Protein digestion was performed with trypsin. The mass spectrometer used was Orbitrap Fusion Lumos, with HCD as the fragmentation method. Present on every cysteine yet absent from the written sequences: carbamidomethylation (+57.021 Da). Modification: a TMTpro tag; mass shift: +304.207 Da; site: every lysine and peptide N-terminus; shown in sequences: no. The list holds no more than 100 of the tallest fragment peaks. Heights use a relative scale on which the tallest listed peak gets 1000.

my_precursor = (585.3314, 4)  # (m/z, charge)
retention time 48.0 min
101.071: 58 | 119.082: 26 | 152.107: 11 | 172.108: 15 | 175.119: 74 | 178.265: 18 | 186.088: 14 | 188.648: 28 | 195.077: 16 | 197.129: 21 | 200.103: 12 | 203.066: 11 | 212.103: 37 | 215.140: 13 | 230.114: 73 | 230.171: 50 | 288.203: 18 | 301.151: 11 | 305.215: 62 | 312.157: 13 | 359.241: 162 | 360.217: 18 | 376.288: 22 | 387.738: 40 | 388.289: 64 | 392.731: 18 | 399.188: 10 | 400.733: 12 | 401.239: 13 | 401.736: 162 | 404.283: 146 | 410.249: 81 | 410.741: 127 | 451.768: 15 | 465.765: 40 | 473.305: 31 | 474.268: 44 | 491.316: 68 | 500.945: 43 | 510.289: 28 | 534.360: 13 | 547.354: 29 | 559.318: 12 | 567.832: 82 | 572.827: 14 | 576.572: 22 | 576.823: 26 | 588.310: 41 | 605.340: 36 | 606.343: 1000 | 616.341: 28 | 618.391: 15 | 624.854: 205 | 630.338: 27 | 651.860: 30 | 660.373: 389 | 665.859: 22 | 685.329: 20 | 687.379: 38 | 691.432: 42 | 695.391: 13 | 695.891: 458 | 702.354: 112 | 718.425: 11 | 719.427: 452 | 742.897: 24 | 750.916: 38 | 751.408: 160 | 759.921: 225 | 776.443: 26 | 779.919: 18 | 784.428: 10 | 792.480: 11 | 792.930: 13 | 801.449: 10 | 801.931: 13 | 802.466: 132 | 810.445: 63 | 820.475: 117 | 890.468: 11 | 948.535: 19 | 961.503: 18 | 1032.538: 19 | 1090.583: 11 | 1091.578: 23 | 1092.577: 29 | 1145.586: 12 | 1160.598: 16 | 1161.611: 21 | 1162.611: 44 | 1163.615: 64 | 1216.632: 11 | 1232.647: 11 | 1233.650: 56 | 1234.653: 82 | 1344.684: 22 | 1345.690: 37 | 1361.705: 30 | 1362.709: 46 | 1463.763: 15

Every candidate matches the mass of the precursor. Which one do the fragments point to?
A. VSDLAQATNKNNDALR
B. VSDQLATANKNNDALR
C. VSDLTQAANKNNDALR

C, namely VSDLTQAANKNNDALR. For the b and y ions, the match counts are 13 for A, 12 for B and 18 for C.

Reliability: near certain, 99%
Peak identities: 606.343 b3 | 695.891 y10++ | 719.427 b4 | 660.373 y9++ | 759.921 y11++ | 624.854 y8++ | 359.241 y3 | 751.408 y11-NH3++ | 404.283 b1 | 802.466 b5-H2O | 820.475 b5 | 702.354 y6 | 567.832 y7++ | 175.119 y1 | 230.114 int(TQ) | 491.316 b2 | 810.445 y12++ | 305.215 whole tag | 101.071 immonium Q | 474.268 y4 | 691.432 a4 | 588.310 y5 | 687.379 y10-NH3++ | 750.916 y11-H2O++ | 212.103 int(TQ-H2O) | 473.305 b2-H2O | 651.860 y9-NH3++ | 547.354 int(NK) | 616.341 y8-NH3++ | 376.288 a1 | 197.129 int(LT-H2O) | 685.329 y6-NH3 | 948.535 b6 | 288.203 y2 | 172.108 int(QA-CO) | 618.391 int(ANK) | 186.088 int(AN) | 215.140 int(LT) | 801.931 y12-NH3++ | 559.318 y7-NH3++ | 200.103 int(QA) | 792.480 a5 | 301.151 int(TQA) | 203.066 int(SD)